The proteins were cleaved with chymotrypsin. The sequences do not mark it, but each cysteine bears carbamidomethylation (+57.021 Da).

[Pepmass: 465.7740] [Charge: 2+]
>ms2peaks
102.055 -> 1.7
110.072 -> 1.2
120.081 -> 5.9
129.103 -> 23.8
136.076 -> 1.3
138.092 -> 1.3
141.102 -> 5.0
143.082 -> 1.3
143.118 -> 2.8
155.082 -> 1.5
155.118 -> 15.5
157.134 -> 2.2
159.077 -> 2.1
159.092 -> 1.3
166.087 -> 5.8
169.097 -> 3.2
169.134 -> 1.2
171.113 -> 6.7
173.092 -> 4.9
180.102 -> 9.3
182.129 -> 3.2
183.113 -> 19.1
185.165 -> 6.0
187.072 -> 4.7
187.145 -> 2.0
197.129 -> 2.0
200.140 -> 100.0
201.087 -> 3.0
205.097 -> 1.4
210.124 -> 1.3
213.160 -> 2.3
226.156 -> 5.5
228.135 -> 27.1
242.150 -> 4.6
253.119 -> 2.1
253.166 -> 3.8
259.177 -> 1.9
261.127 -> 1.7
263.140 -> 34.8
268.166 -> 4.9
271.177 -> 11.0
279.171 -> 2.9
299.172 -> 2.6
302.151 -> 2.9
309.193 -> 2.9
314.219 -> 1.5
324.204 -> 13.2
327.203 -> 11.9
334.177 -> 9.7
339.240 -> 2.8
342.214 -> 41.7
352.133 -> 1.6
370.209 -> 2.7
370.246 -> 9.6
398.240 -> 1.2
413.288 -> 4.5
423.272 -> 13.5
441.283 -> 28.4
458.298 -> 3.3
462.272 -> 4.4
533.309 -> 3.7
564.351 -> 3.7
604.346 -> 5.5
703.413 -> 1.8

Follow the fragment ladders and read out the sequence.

A neutral mass of 929.533 Da follows from the precursor at m/z 465.7740 with charge 2+.

y-ion ladder, read starting at the C-terminus, from H2O plus a proton (19.018):
y1 166.087: +147.069 = F
y2 263.140: +97.053 = P
y3 334.177: +71.037 = A
y4 462.272: +128.095 = K
y5 533.309: +71.037 = A
y6 604.346: +71.037 = A
y7 703.413: +99.067 = V
Whole peptide (MH+) minus the last y ion: 227.13 = perhaps A + R, or L/I + N, or Q + V (order unknown)

b series from the N-terminal end, starting value H+ (1.007):
b2 228.135: +227.128 = perhaps A + R, or L/I + N, or Q + V (order unknown)
b3 327.203: +99.068 = V
b4 398.240: +71.037 = A

Reading, N- to C-terminus: (227.128 Da)VAAKAPF (unresolved stretches are given as masses).

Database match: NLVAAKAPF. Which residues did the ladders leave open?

227.128 = NL (calculated 227.127)
Its calculated mass is 929.533 Da, and the precursor gives 929.533.

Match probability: 99%
Fragment ions: 200.14 a2, 342.21 internal-AAKA, 263.14 y2, 228.14 b2, 327.20 b3, 271.18 internal-AAK, 334.18 y3, 370.25 a4, 171.11 internal-VA, 185.17 internal-LV-CO, 120.08 imm(F), 166.09 y1, 604.35 y6, 141.10 internal-AP-CO, 242.15 internal-VAA, 462.27 y4, 533.31 y5, 169.10 internal-AP, 309.19 b3-H2O, 143.12 internal-VA-CO, 213.16 internal-LV, 703.41 y7, 210.12 b2-H2O, 143.08 internal-AA, 398.24 b4